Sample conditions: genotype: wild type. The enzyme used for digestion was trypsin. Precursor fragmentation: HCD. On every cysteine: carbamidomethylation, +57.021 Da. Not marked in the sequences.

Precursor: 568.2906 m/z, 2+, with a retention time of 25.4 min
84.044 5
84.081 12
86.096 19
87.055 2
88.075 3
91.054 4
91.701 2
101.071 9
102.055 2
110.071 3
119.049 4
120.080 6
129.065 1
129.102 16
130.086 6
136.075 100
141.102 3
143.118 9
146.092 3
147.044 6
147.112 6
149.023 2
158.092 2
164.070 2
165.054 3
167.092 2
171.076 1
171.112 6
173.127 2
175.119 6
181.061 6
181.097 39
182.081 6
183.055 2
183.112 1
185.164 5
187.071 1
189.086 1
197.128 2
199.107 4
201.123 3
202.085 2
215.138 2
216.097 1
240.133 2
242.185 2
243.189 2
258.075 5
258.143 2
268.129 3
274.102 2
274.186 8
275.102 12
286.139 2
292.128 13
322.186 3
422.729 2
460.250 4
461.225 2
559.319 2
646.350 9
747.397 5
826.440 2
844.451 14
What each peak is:
- y1, 175.119
- y2, 274.186
- y4, 460.250
- y5, 559.319
- y6, 646.350
- y7, 747.397
- y8, 844.451
- y8^2+, 422.729
- b2, 292.128
- y1-17, 158.092
- y8-18, 826.440
- b2-17, 275.102
- int TS-18, 171.076
- int PT-28, 171.112
- int PT-18, 181.097
- int GE, 187.071
- int TS, 189.086
- int PT, 199.107
- int PTS-18, 268.129
- int PTS, 286.139
- Imm-E-18, 84.044
- Imm-Q, 101.071
- Imm-E, 102.055
- Imm-Y, 136.075
What it could be:
1. YQPTSVGEVR (0.99)
Formula: C49H78N14O17; Calculated mass: 1134.5669 Da; Error: -0.3 ppm; Bond coverage: 7 of 9; Precursor neutral mass: 1134.567 Da; Peptide ends: one end was not made by the enzyme